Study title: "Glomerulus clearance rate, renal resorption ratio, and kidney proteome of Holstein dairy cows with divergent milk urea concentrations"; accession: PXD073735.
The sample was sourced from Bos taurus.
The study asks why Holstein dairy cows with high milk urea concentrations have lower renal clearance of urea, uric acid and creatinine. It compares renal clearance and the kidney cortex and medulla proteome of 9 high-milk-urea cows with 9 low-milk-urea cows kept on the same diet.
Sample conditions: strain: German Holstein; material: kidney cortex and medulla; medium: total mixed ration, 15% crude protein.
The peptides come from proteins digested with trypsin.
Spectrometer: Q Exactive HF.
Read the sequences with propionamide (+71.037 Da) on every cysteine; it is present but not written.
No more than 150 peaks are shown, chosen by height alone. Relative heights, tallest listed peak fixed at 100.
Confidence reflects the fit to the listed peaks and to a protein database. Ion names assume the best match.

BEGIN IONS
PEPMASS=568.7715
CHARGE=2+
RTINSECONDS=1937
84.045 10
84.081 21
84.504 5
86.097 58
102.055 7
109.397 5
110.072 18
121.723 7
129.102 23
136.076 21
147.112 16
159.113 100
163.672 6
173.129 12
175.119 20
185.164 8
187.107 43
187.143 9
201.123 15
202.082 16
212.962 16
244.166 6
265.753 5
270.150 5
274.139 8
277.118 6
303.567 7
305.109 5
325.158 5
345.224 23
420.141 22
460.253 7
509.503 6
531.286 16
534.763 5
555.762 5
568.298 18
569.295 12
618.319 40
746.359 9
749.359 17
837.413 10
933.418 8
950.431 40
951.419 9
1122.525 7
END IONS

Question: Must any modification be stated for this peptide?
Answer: Negative.

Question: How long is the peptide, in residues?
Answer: Number of residues: 11.

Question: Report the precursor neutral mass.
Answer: 1135.528 Da, the result of (m/z minus 1.00728) times 2.

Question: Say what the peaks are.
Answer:
imm L/I 86.097
a2 159.113
y1 175.119
b2 187.107
int SN 202.082
b3 274.139
y3 345.224
y4 460.253
y5 531.286
y6 618.319
y7 749.359
y9 950.431

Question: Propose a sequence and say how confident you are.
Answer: SVSNMSADLGR (firm, 99%)